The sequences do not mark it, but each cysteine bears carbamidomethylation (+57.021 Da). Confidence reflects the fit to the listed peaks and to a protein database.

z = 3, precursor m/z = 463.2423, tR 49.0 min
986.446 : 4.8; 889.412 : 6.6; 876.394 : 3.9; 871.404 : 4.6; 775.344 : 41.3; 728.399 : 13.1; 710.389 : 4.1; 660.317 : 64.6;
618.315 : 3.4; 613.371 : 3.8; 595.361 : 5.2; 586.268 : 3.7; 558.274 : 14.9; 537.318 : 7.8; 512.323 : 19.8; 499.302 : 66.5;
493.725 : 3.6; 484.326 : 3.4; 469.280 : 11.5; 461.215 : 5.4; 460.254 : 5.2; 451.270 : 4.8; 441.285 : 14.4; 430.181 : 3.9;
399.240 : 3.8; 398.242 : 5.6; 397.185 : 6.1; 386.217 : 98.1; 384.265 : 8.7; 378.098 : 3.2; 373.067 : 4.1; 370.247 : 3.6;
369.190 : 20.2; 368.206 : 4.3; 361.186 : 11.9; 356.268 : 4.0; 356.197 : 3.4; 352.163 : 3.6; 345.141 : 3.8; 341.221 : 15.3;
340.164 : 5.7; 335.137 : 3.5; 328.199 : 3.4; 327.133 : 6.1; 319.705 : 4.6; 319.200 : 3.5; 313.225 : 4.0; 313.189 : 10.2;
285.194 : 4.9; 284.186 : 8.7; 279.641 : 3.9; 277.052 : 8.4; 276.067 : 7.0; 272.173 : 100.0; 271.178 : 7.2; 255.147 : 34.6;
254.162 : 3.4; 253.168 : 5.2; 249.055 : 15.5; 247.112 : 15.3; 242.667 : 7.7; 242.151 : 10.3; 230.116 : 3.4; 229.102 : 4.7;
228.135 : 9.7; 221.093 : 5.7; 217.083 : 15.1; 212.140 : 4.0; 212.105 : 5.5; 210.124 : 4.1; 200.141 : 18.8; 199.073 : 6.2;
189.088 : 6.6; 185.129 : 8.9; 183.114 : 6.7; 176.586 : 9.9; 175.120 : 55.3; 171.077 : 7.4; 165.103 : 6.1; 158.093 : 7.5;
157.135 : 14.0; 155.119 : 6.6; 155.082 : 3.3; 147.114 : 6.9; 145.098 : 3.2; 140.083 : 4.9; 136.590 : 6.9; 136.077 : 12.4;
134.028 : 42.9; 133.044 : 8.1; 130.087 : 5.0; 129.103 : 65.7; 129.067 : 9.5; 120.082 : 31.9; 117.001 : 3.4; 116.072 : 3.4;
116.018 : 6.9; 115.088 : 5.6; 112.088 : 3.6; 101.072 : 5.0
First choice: AKALGATDCLN[+0.9840]PR (0.99)
Elemental formula: C57H98N18O20S
Calculated monoisotopic mass: 1386.6925 Da
Mass error: +9.0 ppm
Intensity explained: 42%
Protein: All-trans-retinol dehydrogenase [NAD(+)] ADH4 (ADH4, P08319)
Residues: 238-250
Neutral mass: 1386.705 Da
Order not fixed by the main ion series: A1-K2, C9-N11
Labelled peaks: {"Imm-R-NH3": 112.088, "Imm-C(cam)": 133.044, "y2 2+": 136.590, "y1-NH3": 158.093, "y1": 175.120, "b2-NH3": 183.114, "b2": 200.141, "internal-GAT-H2O": 212.105, "b5-H2O 2+": 212.140, "internal-GAT": 230.116, "internal-ALG": 242.151, "b3-H2O": 253.168, "y2-H2O": 254.162, "y2-NH3": 255.147, "b3": 271.178, "y2": 272.173, "internal-ALGA": 313.189, "internal-KAL": 313.225, "internal-GATD": 345.141, "a4": 356.268, "y3-H2O": 369.190, "internal-KALG": 370.247, "b4": 384.265, "b5": 441.285, "a6": 484.326, "y9-H2O 2+": 493.725, "b6": 512.323, "b7-H2O": 595.361, "b7": 613.371, "y5": 660.317, "b8-H2O": 710.389, "b8": 728.399, "y6": 775.344, "b9-NH3": 871.404, "y7": 876.394, "y9-H2O": 986.446}

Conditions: The sample was sourced from Homo sapiens. Conditions of this sample: method: Q Exactive, LC-MS/MS. Proteins were subjected to digestion with trypsin. Fragmentation by HCD.